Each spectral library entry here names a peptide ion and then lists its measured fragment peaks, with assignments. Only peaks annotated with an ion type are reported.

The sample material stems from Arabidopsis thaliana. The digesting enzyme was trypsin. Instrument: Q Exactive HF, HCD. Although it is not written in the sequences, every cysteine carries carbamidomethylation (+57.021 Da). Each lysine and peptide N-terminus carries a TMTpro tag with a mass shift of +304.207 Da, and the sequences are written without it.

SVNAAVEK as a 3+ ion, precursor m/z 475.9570
102.056/7 imm E
226.164/4 y1(2+)
281.681/4 y2-18(2+)
305.214/44 intact tag
392.247/41 b1
451.320/68 y1
463.318/5 a2
491.315/34 b2
562.352/11 y2-18
577.363/5 a3
580.363/57 y2
605.358/100 b3
648.400/14 a4
676.395/49 b4
679.432/16 y3
747.433/31 b5
Est. probability: 99%

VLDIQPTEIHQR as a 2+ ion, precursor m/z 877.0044
101.072/3 imm Q
110.072/15 imm H
112.087/3 imm R-17
175.119/33 y1
251.151/3 internal-IH
266.125/8 internal-HQ
286.150/6 y2-17
303.178/11 y2
305.214/31 intact tag
310.139/5 internal-PTE-18
328.151/6 internal-PTE
376.288/46 a1
404.283/83 b1
423.210/18 y3-17
440.237/19 y3
441.235/6 internal-PTEI
517.368/18 b2
536.295/4 y4-17
553.321/44 y4
578.293/5 internal-PTEIH
632.394/77 b3
682.368/6 y5
706.353/9 internal-PTEIHQ
717.484/5 a4
745.477/19 b4
863.439/20 y7-17
868.489/10 precursor-17(2+)
873.537/36 b5
880.464/49 y7
1008.523/21 y8
1121.606/100 y9
1236.632/27 y10
1349.716/44 y11
Est. probability: 99%

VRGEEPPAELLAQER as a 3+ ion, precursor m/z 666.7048
101.072/14 imm Q
102.056/55 imm E
112.088/17 imm R-17
158.093/20 y1-17
175.119/100 y1
304.161/31 y2
305.215/55 intact tag
373.728/23 b4(2+)
395.192/14 internal-EPPA
404.284/17 b1
438.250/45 b5(2+)
486.777/17 b6(2+)
503.257/20 y4
562.307/20 y10(2+)
570.820/16 b8(2+)
616.341/26 y5
635.342/66 b9(2+)
691.886/30 b10(2+)
729.425/44 y6
858.469/36 y7
875.501/10 b5
912.474/18 y8-17
929.503/17 y8
1026.559/49 y9
1123.611/90 y10
Est. probability: 99%

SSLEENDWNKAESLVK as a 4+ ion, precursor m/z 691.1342
102.055/17 imm E
159.091/59 imm W
305.213/27 intact tag
451.319/100 y1
479.278/8 b2
550.387/25 y2
592.362/14 b3
663.472/4 y3
721.403/17 b4
750.500/10 y4
850.447/11 b5
861.530/4 y5-18
1079.514/14 b7
Est. probability: 99%

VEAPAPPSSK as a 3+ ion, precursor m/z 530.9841
102.056/14 imm E
282.145/3 internal-PPS
305.214/44 intact tag
361.722/23 y4(2+)
376.288/29 a1
404.283/100 b1
410.248/33 y5(2+)
451.320/62 y1
505.326/4 a2
533.325/34 b2
538.353/25 y2
576.369/7 a3
604.363/66 b3
625.385/35 y3
701.414/12 b4
722.437/35 y4
772.453/29 b5
819.490/5 y5
Est. probability: 99%